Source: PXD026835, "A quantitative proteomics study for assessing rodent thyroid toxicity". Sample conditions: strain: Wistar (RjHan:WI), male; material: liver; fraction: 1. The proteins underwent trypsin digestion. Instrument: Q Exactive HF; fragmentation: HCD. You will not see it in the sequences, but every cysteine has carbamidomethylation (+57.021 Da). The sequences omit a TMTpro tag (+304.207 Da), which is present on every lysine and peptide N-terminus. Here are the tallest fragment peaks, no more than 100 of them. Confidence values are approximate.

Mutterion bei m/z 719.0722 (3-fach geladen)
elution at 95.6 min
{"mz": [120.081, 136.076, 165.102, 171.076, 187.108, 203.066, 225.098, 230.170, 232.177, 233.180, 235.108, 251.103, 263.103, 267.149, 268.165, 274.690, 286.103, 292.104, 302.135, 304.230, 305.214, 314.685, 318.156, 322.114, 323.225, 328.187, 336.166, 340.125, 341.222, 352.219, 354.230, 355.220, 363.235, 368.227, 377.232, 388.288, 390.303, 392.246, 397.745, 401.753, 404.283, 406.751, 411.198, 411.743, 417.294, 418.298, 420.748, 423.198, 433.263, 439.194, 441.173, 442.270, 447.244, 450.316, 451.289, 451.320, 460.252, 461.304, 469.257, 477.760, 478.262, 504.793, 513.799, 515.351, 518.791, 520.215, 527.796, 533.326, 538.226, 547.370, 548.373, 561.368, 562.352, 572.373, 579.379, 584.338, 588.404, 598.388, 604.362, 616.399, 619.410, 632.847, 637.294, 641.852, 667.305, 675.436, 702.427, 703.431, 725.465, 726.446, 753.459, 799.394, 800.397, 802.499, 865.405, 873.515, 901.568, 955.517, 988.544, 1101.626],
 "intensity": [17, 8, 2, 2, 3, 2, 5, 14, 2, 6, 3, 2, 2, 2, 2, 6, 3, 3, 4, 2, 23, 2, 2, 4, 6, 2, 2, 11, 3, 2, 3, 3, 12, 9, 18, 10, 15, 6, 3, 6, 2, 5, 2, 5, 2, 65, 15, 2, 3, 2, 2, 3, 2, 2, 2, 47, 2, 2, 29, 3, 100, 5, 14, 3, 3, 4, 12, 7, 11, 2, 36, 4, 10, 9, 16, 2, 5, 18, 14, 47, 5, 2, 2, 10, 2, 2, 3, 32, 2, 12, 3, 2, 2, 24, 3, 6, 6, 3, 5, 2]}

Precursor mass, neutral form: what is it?
2154.195 Da, i.e. (m/z − 1.00728) × 3.

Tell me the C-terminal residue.
Lysine (K)

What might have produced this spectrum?
LPTHSDVLDFFQK 99%

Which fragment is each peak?
478.262 = b6(2+), 418.298 = b1, 616.399 = b3, 451.320 = y1, 469.257 = b6-H2O(2+), 305.214 = whole tag, 598.388 = b3-H2O, 377.232 = b4(2+), 120.081 = imm. F, 579.379 = y2, 420.748 = b5(2+), 390.303 = a1, 726.446 = y3, 527.796 = b7(2+), 340.125 = internal-HSD, 538.226 = internal-DFFQ, 562.352 = y2-NH3, 641.852 = b9(2+), 368.227 = b4-H2O(2+), 873.515 = y4, 588.404 = a3, 225.098 = internal-HS, 411.743 = b5-H2O(2+), 988.544 = y5, 322.114 = internal-HSD-H2O, 302.135 = internal-SDV, 561.368 = y2-H2O, 235.108 = internal-DF-CO, 515.351 = b2, 518.791 = b7-H2O(2+), 753.459 = b4, 955.517 = b6, 439.194 = internal-HSDV, 203.066 = internal-SD, 637.294 = internal-PTHSDV, 632.847 = b9-H2O(2+), 336.166 = internal-PTH, 725.465 = a4, 263.103 = internal-DF, 1101.626 = y6, 328.187 = internal-DVL, 441.173 = internal-THSD, 584.338 = b8(2+), 318.156 = internal-PTH-H2O, 423.198 = internal-PTHS
Likely interfering peptide: LDAVVVSTDYGLAPK, 3+, precursor 719.42. Ions: 533.326 = b2, 548.373 = y2, 604.362 = b3, 619.410 = y3, 703.431 = b4, 802.499 = b5, 901.568 = b6